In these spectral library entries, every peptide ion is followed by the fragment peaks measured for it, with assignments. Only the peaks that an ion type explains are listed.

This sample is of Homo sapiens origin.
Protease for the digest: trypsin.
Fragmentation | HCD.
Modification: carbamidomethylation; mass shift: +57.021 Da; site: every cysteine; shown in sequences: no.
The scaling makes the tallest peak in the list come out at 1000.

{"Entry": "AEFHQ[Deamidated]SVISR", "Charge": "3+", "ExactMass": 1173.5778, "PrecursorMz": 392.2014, "peak_mz": [102.056,110.072,120.082,158.094,173.093,175.120,201.088,245.126,262.152,375.237,396.168,405.218,414.179,414.224,474.306,487.758,501.212,543.275,561.339,614.259,672.372,683.278,690.382,701.293,827.439], "int": [521,653,507,98,614,264,198,137,462,598,128,63,193,806,176,205,64,215,572,71,102,88,1000,126,124], "ann": ["immonium E","immonium H","immonium F","y1-17","a2","y1","b2","y2-17","y2","y3","int(EFH-18)","y7-18^2+","int(EFH)","y7^2+","y4","y8^2+","int(FHQ[Deamidated]S)","y9-18^2+","y5","b5","y6-18","b6-18","y6","b6","y7"]}
Match confidence: 99%

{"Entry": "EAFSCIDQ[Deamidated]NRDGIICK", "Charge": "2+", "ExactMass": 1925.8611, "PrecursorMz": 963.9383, "peak_mz": [120.080,129.102,130.086,133.043,147.112,173.092,183.076,201.086,246.127,248.069,274.121,289.132,290.116,307.143,330.144,348.154,417.176,420.225,533.307,577.204,590.330,746.843,790.362,861.457,863.894,954.927,975.500,1104.544,1219.571,1332.653,1337.534,1376.546,1394.558,1479.649,1489.639,1492.686,1507.645,1579.715,1592.729,1620.726], "int": [301,285,105,132,179,179,120,338,86,89,88,141,117,1000,127,121,120,383,63,66,146,68,180,76,165,98,203,276,483,315,129,90,183,270,82,279,302,362,342,214], "ann": ["immonium F","y1-18","y1-17","immonium C(cam)","y1","a2","b2-18","b2","int(CI-28)","int(SC)","int(CI)","y2-18","y2-17","y2","b3-18","b3","b4-18","y3","y4","b5-18","y5","y12^2+","y13^2+","y7","y14^2+","precursor-18^2+","y8","y9","y10","y11","b11","b12-18","b12","a13","b13-18","y12","b13","y13","a14","b14"]}
Match confidence: 95%

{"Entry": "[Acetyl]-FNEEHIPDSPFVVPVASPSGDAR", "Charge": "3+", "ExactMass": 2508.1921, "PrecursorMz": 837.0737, "peak_mz": [120.081,169.134,171.113,175.118,197.129,245.128,246.156,268.166,304.130,355.197,478.743,547.235,556.233,585.266,595.760,596.267,602.291,604.766,605.267,689.324,699.275,760.360,784.365,794.353,812.358,859.427,938.477,939.463,956.480,1024.441,1093.461,1111.473,1355.581,1553.738], "int": [82,129,30,47,92,30,242,54,28,58,101,84,97,41,41,56,115,81,93,73,238,244,28,52,314,94,67,49,1000,28,71,161,147,88], "ann": ["immonium F","int(VP-28)","int(VA)","y1","int(VP)","int(PF)","y2","int(PVA)","b2","int(PVAS)","y10^2+","b9-18^2+","b9^2+","y6-17","b10-18^2+","b10-18^2+ isotope","y6","b10^2+","b10^2+ isotope","y7","b5","y8","a6","b6-18","b6","y9","y10-18","y10-17","y10","b8","b9-18","b9","b11","b13"]}
Match confidence: 99%